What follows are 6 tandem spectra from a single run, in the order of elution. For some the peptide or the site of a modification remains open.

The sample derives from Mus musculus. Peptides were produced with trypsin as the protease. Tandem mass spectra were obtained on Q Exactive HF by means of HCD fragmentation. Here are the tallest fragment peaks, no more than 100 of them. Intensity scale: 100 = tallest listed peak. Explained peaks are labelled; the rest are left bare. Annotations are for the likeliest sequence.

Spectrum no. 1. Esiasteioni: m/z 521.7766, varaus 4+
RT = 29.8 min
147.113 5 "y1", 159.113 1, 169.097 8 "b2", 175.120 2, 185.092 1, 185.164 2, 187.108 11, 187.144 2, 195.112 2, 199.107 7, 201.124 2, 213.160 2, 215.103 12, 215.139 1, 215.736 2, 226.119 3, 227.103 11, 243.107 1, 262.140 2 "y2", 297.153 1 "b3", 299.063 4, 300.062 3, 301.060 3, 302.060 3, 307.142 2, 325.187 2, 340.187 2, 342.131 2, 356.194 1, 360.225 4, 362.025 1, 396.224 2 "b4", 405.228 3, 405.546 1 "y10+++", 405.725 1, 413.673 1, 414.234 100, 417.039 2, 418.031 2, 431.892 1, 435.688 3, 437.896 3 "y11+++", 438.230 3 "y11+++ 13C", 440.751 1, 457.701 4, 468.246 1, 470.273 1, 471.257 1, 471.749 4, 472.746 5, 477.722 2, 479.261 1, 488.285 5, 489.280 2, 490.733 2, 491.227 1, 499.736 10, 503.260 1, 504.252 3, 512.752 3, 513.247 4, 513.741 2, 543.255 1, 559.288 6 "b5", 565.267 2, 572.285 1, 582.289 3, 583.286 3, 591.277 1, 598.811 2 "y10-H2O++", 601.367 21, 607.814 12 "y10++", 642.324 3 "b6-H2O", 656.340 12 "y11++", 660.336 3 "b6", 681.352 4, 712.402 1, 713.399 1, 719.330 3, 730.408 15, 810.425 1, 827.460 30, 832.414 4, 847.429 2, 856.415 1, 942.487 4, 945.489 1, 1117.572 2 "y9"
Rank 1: APQVYTIPPPKEQMAK(carb)DK (low, 50%); alternatively APQVYTIPPPK(carb)EQMAKDK (very low, 35%)
Same sequence; the site is what is uncertain.

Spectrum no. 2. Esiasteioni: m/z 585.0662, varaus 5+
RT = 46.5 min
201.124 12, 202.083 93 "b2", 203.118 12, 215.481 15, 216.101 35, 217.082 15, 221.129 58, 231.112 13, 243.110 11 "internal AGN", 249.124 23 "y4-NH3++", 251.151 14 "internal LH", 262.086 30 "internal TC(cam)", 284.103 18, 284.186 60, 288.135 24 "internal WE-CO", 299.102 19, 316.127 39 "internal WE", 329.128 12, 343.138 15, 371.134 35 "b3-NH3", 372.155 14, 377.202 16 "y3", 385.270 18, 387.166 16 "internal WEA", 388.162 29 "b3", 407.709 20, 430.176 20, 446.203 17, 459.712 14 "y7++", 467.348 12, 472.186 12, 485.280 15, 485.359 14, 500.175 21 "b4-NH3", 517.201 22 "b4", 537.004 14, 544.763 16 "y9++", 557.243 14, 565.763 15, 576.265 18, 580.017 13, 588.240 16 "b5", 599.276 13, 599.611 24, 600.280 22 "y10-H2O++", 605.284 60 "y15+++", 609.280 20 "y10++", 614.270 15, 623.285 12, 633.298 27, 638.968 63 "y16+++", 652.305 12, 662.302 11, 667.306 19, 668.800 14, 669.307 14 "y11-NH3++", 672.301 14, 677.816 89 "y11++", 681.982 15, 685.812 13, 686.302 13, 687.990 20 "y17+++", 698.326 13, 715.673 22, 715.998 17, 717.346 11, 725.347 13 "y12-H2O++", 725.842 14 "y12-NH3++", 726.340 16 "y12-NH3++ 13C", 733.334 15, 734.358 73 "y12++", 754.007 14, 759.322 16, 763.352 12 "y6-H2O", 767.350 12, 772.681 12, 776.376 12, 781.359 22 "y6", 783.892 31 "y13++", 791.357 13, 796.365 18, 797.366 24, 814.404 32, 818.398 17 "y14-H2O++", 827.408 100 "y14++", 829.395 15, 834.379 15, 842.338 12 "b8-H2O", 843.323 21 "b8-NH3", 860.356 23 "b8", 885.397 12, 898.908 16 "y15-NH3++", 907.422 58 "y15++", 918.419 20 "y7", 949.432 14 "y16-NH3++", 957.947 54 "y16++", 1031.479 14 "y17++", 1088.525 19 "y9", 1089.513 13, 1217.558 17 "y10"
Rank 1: SNWEAGNTFTC(cam)SVLHEGLHNH(ox)HTEK (very low, 35%); alternatively SNWEAGNTFTC(cam)SVLHEGLHNHH(ox)TEK (very low, 35%)
Same sequence; the site is what is uncertain.

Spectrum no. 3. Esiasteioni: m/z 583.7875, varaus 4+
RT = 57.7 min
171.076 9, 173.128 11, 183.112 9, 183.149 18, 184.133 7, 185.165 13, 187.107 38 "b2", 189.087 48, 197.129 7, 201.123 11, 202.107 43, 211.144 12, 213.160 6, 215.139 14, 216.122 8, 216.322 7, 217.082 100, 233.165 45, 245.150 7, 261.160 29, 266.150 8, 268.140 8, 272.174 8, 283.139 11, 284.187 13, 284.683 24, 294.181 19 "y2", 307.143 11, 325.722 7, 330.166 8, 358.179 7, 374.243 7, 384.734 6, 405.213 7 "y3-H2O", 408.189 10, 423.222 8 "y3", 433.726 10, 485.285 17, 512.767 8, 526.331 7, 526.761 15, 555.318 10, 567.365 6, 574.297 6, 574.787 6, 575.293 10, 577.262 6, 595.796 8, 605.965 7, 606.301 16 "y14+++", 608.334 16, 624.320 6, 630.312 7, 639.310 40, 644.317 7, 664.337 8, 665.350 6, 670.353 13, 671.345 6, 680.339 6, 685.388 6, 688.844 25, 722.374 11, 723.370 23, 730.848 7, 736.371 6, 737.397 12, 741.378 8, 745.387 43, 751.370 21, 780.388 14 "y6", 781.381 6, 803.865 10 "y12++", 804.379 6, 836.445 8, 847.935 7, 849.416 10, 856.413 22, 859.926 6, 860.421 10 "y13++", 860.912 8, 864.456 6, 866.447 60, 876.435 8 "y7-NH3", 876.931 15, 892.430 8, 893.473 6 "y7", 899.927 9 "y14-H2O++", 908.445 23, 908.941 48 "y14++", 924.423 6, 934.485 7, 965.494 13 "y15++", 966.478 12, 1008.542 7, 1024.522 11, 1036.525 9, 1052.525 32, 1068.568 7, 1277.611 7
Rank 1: SVSELPIM(ox)HQDWLNGK(cm)EFK (very low, 25%)

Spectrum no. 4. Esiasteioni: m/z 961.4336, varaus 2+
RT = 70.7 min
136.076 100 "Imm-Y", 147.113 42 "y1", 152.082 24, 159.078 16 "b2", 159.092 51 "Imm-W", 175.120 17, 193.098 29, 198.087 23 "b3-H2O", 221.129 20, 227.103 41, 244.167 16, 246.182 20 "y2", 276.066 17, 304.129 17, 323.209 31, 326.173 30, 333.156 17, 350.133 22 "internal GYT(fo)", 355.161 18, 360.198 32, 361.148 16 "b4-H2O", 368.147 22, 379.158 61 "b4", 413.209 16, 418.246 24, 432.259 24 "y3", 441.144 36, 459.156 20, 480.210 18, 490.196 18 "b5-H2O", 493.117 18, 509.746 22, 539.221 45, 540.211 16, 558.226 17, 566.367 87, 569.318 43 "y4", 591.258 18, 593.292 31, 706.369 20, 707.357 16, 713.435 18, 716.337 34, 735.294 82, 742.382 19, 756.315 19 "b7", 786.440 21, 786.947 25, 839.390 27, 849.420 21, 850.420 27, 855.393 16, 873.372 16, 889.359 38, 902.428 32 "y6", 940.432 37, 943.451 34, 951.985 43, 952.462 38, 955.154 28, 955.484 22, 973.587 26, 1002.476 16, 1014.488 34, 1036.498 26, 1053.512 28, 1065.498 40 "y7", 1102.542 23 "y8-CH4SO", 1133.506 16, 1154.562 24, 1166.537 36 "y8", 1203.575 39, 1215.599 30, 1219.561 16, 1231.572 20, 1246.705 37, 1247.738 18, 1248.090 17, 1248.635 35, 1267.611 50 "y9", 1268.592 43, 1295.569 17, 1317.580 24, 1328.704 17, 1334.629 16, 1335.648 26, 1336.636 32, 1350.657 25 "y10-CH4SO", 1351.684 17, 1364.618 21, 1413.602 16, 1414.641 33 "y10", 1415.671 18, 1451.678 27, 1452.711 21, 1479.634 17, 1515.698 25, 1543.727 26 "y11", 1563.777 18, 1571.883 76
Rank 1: ASGYT(fo)FTTYWM(ox)HWVK (moderate, 75%)

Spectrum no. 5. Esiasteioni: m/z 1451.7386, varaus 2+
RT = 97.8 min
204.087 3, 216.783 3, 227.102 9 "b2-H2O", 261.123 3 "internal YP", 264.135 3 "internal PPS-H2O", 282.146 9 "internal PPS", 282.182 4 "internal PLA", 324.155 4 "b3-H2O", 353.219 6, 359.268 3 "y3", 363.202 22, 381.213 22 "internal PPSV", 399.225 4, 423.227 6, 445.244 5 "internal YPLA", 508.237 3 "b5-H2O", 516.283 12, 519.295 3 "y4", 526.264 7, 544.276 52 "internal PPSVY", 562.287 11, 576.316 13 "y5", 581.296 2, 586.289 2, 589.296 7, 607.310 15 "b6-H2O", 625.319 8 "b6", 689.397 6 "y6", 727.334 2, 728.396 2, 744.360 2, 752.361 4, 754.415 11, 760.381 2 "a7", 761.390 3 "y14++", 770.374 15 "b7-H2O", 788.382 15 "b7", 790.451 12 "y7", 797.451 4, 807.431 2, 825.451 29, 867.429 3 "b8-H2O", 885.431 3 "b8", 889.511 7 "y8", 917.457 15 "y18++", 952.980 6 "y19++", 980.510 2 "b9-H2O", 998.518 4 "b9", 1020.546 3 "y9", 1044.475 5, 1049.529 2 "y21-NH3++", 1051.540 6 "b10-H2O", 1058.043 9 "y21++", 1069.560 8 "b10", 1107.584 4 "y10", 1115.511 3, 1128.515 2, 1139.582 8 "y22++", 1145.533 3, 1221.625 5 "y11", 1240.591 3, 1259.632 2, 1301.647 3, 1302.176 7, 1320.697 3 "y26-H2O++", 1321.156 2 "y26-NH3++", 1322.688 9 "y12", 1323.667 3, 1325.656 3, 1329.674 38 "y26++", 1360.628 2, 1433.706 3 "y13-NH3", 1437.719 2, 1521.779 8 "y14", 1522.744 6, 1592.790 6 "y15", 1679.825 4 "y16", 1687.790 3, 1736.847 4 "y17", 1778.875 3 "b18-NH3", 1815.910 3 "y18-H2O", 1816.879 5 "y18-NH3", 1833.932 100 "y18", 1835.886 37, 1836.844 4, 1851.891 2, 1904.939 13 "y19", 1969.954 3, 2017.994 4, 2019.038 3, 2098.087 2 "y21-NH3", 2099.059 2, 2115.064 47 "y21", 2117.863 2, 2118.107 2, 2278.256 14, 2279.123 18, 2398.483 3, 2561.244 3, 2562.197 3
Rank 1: (ac)-TTPPSVYPLAPGSAAQTNSMVTLGC(cam)LVK (moderate, 80%)

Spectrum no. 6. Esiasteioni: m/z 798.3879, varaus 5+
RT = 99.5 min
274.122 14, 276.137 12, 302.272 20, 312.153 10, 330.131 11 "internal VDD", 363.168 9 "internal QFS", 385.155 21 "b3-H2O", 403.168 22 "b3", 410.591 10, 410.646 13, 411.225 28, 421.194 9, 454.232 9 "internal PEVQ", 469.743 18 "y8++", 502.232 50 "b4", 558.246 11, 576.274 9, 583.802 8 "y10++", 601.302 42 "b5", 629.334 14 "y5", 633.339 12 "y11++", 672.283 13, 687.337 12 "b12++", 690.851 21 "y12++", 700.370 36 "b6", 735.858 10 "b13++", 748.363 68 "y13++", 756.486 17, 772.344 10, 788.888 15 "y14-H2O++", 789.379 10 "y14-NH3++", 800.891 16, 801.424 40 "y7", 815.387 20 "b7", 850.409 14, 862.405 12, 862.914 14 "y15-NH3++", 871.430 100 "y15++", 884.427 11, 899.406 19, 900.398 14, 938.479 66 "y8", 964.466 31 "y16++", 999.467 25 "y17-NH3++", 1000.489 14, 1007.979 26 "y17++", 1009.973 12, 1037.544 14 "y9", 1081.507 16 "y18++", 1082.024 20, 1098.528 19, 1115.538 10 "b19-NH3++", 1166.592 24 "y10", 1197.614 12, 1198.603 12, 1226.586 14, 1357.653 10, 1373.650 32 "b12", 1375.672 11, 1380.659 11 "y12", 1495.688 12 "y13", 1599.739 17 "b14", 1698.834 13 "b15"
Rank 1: (ac)-VTC(cam)VVVDISKDDPEVQFSWFVDDVEVHTAQTQPR (high, 90%)
Elemental formula: C176H267N45O59S; Order not fixed by the main ion series: V1-C3, I8-D12, F20-V21, T28-A29, Q30-R34